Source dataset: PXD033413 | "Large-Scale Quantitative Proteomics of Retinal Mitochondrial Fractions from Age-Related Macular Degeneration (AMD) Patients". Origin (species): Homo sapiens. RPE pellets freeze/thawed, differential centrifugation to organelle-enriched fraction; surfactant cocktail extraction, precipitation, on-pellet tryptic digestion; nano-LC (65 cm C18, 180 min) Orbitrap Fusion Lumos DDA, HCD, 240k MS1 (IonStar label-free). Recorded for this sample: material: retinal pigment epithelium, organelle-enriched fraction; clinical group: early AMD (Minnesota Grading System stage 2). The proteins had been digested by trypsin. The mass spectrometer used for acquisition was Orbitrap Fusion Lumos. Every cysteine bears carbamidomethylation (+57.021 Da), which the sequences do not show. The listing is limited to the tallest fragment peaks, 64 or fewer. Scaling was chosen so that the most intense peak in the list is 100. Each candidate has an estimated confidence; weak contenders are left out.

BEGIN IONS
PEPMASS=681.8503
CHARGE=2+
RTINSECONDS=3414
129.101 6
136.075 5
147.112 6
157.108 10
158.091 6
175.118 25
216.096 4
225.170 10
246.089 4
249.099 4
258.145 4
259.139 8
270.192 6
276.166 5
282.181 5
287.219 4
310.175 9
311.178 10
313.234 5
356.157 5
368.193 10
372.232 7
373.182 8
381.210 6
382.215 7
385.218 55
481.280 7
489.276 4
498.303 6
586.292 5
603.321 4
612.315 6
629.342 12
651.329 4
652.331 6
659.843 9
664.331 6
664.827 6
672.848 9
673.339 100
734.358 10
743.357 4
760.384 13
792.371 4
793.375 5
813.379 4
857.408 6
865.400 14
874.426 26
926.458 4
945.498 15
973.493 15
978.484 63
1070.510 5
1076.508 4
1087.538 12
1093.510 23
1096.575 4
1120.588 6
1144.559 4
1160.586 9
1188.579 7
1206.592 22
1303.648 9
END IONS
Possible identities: {"RLDLMMNVNTR": "very high"}
Modifications: none
Chemical formula: C55H99N19O17S2
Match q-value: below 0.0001
Measured neutral mass: 1361.686 Da
Residues the ladder does not order: none
Peaks accounted for: 175.118 is y1; 276.166 is y2; 489.276 is y4; 603.321 is y5; 734.358 is y6; 865.400 is y7; 978.484 is y8; 1093.510 is y9; 1206.592 is y10; 270.192 is b2; 385.218 is b3; 498.303 is b4; 629.342 is b5; 760.384 is b6; 874.426 is b7; 973.493 is b8; 1087.538 is b9; 1188.579 is b10; 157.108 is y1-H2O; 158.091 is y1-NH3; 259.139 is y2-NH3; 373.182 is y3-NH3; 586.292 is y5-NH3; 368.193 is b3-NH3; 481.280 is b4-NH3; 612.315 is b5-NH3; 743.357 is b6-NH3; 1070.510 is b9-NH3; 945.498 is a8; 1160.586 is a10; 672.848 is precursor-H2O 2+; 673.339 is precursor-NH3 2+; 216.096 is int(NT); 246.089 is int(MN)